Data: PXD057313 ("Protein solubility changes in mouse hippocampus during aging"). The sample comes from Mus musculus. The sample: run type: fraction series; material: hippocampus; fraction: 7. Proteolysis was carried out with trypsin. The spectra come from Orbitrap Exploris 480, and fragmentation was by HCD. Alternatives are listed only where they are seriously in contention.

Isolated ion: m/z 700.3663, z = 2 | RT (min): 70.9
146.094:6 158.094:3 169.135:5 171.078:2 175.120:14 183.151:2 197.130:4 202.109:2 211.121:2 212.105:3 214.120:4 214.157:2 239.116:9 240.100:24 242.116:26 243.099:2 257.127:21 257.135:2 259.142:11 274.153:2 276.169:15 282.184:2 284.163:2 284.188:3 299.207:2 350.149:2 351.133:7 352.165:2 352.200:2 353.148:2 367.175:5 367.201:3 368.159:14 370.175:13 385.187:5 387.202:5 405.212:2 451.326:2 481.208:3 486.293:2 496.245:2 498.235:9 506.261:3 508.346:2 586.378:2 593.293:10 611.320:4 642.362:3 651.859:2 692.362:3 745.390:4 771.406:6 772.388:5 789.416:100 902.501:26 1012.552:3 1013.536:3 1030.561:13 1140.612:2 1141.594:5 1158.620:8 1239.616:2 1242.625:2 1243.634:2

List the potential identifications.
1) (ac)-AQQQLPVSTETR 99%

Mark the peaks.
- y1-NH3, 158.094
- internal PV-CO, 169.135
- y1, 175.120
- internal PV, 197.130
- a2, 214.120
- b2, 242.116
- internal QQ, 257.127
- y2-NH3, 259.142
- y2, 276.169
- internal PVS, 284.163
- b3-H2O, 352.165
- b3-NH3, 353.148
- b3, 370.175
- internal QQQ, 385.187
- y3-H2O, 387.202
- y3, 405.212
- b4-NH3, 481.208
- b4, 498.235
- y4, 506.261
- y5, 593.293
- b5, 611.320
- y6, 692.362
- y7-H2O, 771.406
- y7-NH3, 772.388
- y7, 789.416
- y8, 902.501
- y9-H2O, 1012.552
- y9-NH3, 1013.536
- y9, 1030.561
- y10-H2O, 1140.612
- y10-NH3, 1141.594
- y10, 1158.620

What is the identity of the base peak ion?
The signal at m/z 789.416 corresponds to y7, namely the last 7 residues (PVSTETR), charge 1+.

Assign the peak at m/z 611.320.
Ion: b5. m/z: 611.320. Corresponds to the first 5 residues (AQQQL), charge 1+.